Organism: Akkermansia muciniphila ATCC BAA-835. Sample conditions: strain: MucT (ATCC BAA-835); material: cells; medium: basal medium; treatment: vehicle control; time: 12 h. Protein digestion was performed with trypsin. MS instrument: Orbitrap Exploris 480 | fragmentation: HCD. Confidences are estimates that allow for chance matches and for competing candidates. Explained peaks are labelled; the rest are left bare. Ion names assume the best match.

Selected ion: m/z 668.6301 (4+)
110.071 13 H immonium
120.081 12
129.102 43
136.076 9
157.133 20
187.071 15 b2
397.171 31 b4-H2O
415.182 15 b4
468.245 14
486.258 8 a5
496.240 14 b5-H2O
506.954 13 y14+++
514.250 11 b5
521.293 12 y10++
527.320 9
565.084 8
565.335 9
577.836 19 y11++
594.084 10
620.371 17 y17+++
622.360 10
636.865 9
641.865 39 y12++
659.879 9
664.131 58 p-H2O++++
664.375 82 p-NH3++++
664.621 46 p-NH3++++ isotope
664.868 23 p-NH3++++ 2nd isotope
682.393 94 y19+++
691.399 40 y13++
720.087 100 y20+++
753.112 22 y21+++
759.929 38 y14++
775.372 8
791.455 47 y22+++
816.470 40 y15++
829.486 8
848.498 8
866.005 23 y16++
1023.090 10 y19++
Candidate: EGLDVLGEKVLHVQLSVAPGRDIAR
Confidence: high
Mods: none
Molecular formula: C117H199N35O36
Calculated monoisotopic mass: 2670.4817 Da
Precursor mass error: +3.6 ppm
Cleavages seen: 13 of 24
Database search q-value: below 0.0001
Protein's organism: Akkermansia muciniphila
Precursor neutral mass: 2670.491 Da
Order not fixed by the main ion series: E1-G2, G7-E8, S16-R25